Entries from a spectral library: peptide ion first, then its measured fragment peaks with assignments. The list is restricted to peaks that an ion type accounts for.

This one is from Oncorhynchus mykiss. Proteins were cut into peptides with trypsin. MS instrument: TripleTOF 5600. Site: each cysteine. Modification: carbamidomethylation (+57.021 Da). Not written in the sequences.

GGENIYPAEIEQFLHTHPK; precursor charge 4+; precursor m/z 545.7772
244.0953 333 b3+
244.1619 440 y2+
330.1430 205 a4+
358.1371 558 b4+
381.2256 205 y3+
443.2287 320 a5+
454.1945 410 b5-NH3+
471.2200 999 b5+
619.3345 613 y5+
634.2908 319 b6+
681.3571 206 y11-NH3++
732.4285 232 y6+
773.9042 293 y13++
879.4897 346 y7+
1007.5504 301 y8+
1136.5735 404 y9+
Confidence in the match: 99%